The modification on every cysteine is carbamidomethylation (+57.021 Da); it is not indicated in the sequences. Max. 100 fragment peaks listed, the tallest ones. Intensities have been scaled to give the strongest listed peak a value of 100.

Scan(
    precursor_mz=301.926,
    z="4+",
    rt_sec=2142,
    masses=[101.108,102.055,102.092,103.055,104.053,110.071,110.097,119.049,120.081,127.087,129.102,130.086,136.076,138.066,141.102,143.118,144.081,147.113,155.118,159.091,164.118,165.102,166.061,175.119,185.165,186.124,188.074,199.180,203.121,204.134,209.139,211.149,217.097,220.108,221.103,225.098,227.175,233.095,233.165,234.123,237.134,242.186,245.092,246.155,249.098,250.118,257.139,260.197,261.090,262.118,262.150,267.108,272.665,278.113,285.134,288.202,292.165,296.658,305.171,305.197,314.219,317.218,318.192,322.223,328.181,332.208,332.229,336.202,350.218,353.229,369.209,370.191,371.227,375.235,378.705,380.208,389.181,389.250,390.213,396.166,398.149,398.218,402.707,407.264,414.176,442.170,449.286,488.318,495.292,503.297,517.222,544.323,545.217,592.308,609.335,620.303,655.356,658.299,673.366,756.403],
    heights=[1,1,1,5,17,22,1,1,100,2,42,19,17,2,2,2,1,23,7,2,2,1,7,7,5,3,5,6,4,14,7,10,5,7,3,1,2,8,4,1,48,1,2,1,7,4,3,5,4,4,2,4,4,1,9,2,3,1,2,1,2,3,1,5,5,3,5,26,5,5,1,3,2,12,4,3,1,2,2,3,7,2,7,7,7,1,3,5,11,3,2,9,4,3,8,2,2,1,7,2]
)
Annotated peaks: 120.081 = imm(F), 237.134 = b2+, 129.102 = y1-H2O+, 336.202 = b3+, 147.113 = y1+, 110.071 = imm(H), 130.086 = y1-NH3+, 136.076 = imm(Y), 204.134 = y2+, 495.292 = y4+, 609.335 = y5+, 209.139 = a2+, 332.229 = y3+, 350.218 = internal HVI, 378.705 = y6++, 262.118 = internal FN, 250.118 = internal NY-CO, 592.308 = y5-NH3+, 186.124 = y2-H2O+, 292.165 = internal YK, 449.286 = b4+, 370.191 = y6-NH3++, 756.403 = y6+, 305.171 = y5++, 314.219 = y3-H2O+, 101.108 = imm(K), 234.123 = internal FN-CO, 278.113 = internal NY, 369.209 = y9+++, 296.658 = y5-NH3++, 318.192 = b3-H2O+
ID: VHVIFNYKGK (firm)
Formula: C58H89N15O13 | Calculated monoisotopic mass: 1203.6764 Da | Intensity explained: 58% | Backbone bonds with an ion: 9 of 9 | Organism: Homo sapiens | Residues the ladder does not order: none

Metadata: The origin of the sample is Homo sapiens. Experimental condition: method: strong cation exchange fractionation; extract: strong cation exchange peptide fraction; fraction: SCX fraction X. The protease here was trypsin. The method of fragmentation was HCD.